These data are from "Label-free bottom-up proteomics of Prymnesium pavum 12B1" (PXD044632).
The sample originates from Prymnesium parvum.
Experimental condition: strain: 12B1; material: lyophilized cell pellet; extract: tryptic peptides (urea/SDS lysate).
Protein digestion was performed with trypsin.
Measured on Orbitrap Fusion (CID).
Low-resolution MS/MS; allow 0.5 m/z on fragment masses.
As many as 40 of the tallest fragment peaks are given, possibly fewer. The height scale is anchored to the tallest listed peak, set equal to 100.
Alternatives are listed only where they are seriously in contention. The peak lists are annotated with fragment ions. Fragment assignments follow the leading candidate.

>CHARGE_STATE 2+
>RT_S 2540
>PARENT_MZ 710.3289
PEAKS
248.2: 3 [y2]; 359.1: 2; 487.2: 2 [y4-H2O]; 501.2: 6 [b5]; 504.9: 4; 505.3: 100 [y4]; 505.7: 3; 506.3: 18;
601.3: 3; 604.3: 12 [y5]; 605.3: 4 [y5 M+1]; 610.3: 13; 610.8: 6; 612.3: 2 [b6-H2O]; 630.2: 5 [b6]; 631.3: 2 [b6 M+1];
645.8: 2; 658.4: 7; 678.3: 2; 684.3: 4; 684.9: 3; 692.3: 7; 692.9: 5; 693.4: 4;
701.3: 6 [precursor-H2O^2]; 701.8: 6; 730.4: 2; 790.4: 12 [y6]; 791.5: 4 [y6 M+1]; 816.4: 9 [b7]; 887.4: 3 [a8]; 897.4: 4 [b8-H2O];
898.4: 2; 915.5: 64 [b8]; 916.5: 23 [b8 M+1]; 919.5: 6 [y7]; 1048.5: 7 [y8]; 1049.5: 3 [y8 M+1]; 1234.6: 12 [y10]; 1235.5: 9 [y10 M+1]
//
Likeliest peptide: GKGEEEWVPC[+57.0215]TK - high, 99%
Molecular formula: C61H94N16O21S | Calculated monoisotopic mass: 1418.6500 Da | Precursor mass error: -4.8 ppm | Share of listed intensity explained: 76% | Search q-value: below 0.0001 | Protein: Small ribosomal subunit protein uS5 (AB1Y20_004069, A0AB34J8R8) | Protein positions: 42-53 | Measured neutral mass: 1418.643 Da